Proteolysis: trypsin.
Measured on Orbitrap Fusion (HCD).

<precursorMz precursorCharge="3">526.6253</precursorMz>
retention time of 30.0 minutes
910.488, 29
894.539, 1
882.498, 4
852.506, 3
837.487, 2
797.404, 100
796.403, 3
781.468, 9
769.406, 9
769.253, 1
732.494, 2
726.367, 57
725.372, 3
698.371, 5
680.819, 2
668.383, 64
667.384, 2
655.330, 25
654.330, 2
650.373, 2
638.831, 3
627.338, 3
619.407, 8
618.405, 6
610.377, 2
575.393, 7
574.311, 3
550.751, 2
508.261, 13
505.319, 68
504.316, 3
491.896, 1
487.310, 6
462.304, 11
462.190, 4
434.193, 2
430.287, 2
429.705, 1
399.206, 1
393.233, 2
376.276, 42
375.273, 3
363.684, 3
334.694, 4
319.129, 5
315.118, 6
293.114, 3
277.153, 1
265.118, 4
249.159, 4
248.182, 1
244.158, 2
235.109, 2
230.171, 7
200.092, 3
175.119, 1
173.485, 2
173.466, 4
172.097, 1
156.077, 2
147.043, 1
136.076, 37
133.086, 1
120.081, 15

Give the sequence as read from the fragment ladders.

Precursor record: m/z 526.6253 | charge 3+ | neutral mass 1576.854 Da.

y ions: C-terminus first, starting mass water plus a proton (19.018):
y1 376.276: +357.258 = K(+229.16)
y2 505.319: +129.043 = E
y3 668.383: +163.064 = Y
y4 781.468: +113.085 = L/I
y5 852.506: +71.038 = A
Remainder from the last y ion to MH+: 725.36 = a gap, not read here

b ions: N-terminus first, starting mass one proton (1.007):
b1 393.233: +392.226 = Y with the terminal +229.16
b2 508.261: +115.028 = D
b3 655.330: +147.069 = F
b4 726.367: +71.037 = A
b5 797.404: +71.037 = A
b6 910.488: +113.084 = L/I
From the final b ion to the whole peptide (MH+ minus water): 649.36 = a gap, not read here

We match the spectrum to [TMT6plex]-YDFAALYEK[TMT6plex], calculated mass 1576.854 Da. The steps do not tell L from I, so the letters chosen there are not shown by the ladders.

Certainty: confident, 99%
Peak identities:
376.276 → y1 +K[TMT6plex]
505.319 → y2 +E
668.383 → y3 +Y
334.694 → y3 2+
781.468 → y4 +L
852.506 → y5 +A
393.233 → b1 +[TMT6plex]-Y
508.261 → b2 +D
655.330 → b3 +F
726.367 → b4 +A
797.404 → b5 +A
910.488 → b6 +L
487.310 → y2-H2O
244.158 → y2-H2O 2+
650.373 → y3-H2O
627.338 → a3
698.371 → a4
769.406 → a5
882.498 → a6
249.159 → int(LY-CO)
265.118 → int(YE-CO)
277.153 → int(LY)
293.114 → int(YE)
120.081 → Imm-F
136.076 → Imm-Y
230.171 → intact tag